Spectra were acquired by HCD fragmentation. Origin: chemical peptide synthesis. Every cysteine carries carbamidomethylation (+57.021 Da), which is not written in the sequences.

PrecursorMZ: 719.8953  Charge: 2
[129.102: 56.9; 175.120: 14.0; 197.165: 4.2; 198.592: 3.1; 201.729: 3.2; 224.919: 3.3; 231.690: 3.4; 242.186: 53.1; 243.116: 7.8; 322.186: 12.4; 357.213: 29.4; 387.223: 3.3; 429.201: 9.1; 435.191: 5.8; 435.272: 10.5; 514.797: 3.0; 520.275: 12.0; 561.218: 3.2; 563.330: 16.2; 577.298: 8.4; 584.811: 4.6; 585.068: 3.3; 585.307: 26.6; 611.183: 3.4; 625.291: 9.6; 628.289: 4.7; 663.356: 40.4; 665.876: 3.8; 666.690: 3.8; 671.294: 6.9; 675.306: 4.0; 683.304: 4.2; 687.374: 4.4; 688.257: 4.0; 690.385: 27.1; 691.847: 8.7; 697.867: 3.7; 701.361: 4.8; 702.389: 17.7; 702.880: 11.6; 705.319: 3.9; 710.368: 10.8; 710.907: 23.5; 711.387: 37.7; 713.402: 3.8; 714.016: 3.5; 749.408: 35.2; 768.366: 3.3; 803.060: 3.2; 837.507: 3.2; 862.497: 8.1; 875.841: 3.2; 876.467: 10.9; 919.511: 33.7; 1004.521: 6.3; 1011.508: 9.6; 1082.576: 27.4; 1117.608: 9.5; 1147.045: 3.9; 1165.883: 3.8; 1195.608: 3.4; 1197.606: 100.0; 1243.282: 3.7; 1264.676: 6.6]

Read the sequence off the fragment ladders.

Precursor m/z 719.8953 at 2+ works out to 1437.776 Da neutral mass.

y series | from C-terminus | start H2O + H+ (19.018):
y1 175.120: +156.102 = R
y2 322.186: +147.066 = F
y3 435.272: +113.086 = L/I
y4 563.330: +128.058 = Q
y5 749.408: +186.078 = W
y6 862.497: +113.089 = L/I
y7 919.511: +57.014 = G
y8 1082.576: +163.065 = Y
y9 1197.606: +115.030 = D
Remaining mass between the last y ion and MH+: 241.18 = a gap that fits K + L/I (order open)

In the b series, reading runs from the N-terminus and begins at a proton (1.007):
b2 242.186: +241.179 = a gap that fits K + L/I (order open)
b3 357.213: +115.027 = D
b4 520.275: +163.062 = Y
b5 577.298: +57.023 = G
b6 690.385: +113.087 = L/I
b7 876.467: +186.082 = W
b8 1004.521: +128.054 = Q
b9 1117.608: +113.087 = L/I
b10 1264.676: +147.068 = F
(MH+ - H2O) less the final b ion: 156.10 = R

The steps fix (241.179 Da)DYGLWQLFR, where a mass stands for residues that they leave open. L stands for leucine or isoleucine, which have the same mass.

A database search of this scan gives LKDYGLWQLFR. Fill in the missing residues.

Gap 241.179 -> LK (241.179)
Total: 1437.777 Da calculated, 1437.776 Da from the precursor.

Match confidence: 99%
Identified fragments: y1 at 175.120, y2 at 322.186, y3 at 435.272, y4 at 563.330, y5 at 749.408, y6 at 862.497, y7 at 919.511, y8 at 1082.576, y9 at 1197.606, y10++ at 663.356, b2 at 242.186, b3 at 357.213, b4 at 520.275, b5 at 577.298, b6 at 690.385, b7 at 876.467, b8 at 1004.521, b9 at 1117.608, b10 at 1264.676, precursor-NH3++ at 711.387